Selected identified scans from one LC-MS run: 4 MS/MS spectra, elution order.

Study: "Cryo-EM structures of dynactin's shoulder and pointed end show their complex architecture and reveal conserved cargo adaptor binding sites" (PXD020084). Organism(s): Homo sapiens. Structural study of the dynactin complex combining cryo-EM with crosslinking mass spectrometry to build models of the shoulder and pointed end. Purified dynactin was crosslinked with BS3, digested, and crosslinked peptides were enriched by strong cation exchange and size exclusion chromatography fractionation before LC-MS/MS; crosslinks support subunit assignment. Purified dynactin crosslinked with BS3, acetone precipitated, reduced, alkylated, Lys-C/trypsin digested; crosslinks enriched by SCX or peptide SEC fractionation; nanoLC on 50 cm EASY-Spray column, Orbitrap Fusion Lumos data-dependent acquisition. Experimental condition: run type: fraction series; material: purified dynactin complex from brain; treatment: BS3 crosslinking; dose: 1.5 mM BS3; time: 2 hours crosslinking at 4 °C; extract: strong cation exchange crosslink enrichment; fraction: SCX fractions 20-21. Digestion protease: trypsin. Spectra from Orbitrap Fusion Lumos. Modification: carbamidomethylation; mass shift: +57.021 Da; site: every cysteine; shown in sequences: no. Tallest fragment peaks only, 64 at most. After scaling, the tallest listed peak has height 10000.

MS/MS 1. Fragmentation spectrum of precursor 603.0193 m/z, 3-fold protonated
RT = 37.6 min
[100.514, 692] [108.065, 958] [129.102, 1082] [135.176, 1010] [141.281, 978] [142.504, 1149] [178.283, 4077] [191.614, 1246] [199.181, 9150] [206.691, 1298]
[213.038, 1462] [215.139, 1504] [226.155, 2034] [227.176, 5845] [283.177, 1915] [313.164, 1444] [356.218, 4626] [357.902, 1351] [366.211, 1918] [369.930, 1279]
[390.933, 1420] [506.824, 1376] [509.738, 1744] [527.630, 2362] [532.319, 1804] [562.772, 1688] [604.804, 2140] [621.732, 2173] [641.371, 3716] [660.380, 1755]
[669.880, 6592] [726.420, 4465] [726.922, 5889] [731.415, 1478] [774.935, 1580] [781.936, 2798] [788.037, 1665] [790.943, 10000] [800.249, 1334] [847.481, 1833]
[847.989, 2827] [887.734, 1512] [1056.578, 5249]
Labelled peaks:
mz,ion
532.319,y4
660.380,y5
731.415,y6
366.211,y6++
1056.578,y9
641.371,y11++
669.880,y12++
726.420,y13++
790.943,y14++
527.630,y14+++
847.481,y15++
227.176,b2
356.218,b3
129.102,y1-H2O
781.936,y14-H2O++
199.181,a2
226.155,internal-PK
283.177,internal-GPK
726.922,y13++ isotope
847.989,y15++ isotope
Potential peptides: {"LLELGPKPEVAQQTRK": "99%"}
Residues the ladder does not order: P6-K7, P8-V10, Q13-K16

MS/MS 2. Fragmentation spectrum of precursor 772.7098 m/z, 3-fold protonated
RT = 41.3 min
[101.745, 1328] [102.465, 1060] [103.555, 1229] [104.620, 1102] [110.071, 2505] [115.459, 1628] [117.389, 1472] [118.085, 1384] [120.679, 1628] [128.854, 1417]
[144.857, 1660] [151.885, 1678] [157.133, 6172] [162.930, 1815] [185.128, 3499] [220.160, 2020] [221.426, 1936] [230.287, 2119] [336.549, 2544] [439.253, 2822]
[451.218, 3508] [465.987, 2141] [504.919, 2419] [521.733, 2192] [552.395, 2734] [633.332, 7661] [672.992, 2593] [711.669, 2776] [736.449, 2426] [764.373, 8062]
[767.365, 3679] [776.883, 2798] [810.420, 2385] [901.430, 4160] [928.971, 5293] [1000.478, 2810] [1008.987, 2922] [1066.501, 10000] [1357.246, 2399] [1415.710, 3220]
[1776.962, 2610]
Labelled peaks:
mz,ion
633.332,y7
764.373,y8
901.430,y9
451.218,y9++
928.971,y18++
1008.987,y19++
672.992,y19+++
1066.501,y20++
185.128,b2
776.883,b14++
1000.478,y19-NH3++
157.133,a2
110.071,immonium H
Potential peptides: {"ALDCSSSIRQPSLHMSAAAASR": "90%"}
Residues the ladder does not order: A1-L2, S5-L13, S16-R22

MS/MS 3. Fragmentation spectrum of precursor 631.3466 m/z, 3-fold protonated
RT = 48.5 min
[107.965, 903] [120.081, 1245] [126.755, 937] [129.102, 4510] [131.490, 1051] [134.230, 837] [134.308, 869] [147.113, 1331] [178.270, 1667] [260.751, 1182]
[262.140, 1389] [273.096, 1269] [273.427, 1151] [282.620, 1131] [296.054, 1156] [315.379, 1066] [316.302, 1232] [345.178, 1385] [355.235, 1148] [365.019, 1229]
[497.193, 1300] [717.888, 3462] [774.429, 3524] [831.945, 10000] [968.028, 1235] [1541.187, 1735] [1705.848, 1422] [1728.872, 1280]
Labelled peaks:
mz,ion
147.113,y1
262.140,y2
717.888,y13++
774.429,y14++
831.945,y15++
345.178,b3
129.102,y1-H2O
120.081,immonium F
Potential peptides: {"TKDIVNGLRSVQTFADK": "90%"}
Residues the ladder does not order: T1-K2, V5-A15

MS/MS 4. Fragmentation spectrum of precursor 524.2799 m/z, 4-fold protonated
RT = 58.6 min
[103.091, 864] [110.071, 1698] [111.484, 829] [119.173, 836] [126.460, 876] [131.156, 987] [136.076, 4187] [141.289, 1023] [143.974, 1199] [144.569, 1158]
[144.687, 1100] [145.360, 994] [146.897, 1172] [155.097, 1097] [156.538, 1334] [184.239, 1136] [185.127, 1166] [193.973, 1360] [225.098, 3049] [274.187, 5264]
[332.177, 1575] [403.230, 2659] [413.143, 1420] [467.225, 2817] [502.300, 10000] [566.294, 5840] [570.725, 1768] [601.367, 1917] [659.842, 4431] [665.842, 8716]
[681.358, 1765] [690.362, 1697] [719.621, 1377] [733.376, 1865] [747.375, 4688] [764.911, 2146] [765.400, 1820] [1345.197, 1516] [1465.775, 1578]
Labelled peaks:
mz,ion
274.187,y2
403.230,y3
502.300,y4
601.367,y5
659.842,y11++
764.911,y13++
225.098,b2
467.225,b4
566.294,b5
332.177,b6++
665.842,b12++
747.375,b13++
110.071,immonium H
136.076,immonium Y
Potential peptides: {"HSIEVPIPRDGEYVVEVR": "99%"}
Residues the ladder does not order: H1-S2, I3-E4, P8-E12, V17-R18